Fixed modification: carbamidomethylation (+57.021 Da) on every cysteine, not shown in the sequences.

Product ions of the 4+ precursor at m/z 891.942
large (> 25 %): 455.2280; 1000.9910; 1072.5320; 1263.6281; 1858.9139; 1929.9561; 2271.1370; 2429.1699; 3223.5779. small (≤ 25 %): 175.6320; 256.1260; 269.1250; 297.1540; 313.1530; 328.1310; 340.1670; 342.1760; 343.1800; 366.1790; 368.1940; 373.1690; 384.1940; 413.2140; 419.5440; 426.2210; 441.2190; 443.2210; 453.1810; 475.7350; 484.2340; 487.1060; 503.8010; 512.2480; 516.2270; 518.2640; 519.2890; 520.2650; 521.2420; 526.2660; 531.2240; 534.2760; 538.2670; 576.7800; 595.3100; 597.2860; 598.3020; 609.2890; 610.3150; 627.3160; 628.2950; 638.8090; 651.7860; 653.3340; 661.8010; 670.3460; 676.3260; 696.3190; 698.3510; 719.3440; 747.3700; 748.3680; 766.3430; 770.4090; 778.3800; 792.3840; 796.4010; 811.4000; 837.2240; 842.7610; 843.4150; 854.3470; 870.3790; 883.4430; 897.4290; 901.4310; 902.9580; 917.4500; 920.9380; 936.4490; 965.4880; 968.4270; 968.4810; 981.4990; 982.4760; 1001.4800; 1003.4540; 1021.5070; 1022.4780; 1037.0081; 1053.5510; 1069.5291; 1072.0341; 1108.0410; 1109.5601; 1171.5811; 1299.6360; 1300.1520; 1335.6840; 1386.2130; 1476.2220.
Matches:
1. GAAAAPSAGAATAAPSAGAAAAAGTEGEYTDIPHSQIRR, probable
Molecular formula: C149H238N48O54 | Bond coverage: 15 of 38 | Source protein: Acetyltransferase component of pyruvate dehydrogenase complex (CHLRE_09g386735v5, A0A2K3DCF4) | Position in protein: 358-396 | Taxon: Chlamydomonas reinhardtii | Order not shown by the fragments: G1-A5, P6-S7, A8-A11, G18-A19, T25-D31, I32-R39
Fragment ions: y25++ = 1263.6281, y34+ = 3223.5779, y16+ = 1858.9139, y20++ 13C = 1072.5320, y17+ = 1929.9561, y22+ = 2271.1370, y18++ = 1000.9910, y24+ = 2429.1699, internal PSAGAA = 455.2280, b7+ = 526.2660, y20++ = 1072.0341, b11+ = 796.4010, y25+++ = 842.7610, y23++ = 1171.5811, b11-H2O+ = 778.3800, b13+ = 968.4810, internal PSAG = 313.1530, y8++ = 503.8010, b14-H2O+ = 1021.5070, y17++ = 965.4880, y15++ = 901.4310, b5+ = 342.1760, y16-H2O++ = 920.9380, b12+ = 897.4290, y31-NH3++ = 1476.2220

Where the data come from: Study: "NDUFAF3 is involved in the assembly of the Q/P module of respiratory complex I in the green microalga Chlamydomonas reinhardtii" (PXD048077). Sample from Chlamydomonas reinhardtii. Recorded for this sample: material: purified mitochondria; extract: immunoprecipitation eluate. Cleavage enzyme: trypsin. These spectra were measured on Q Exactive.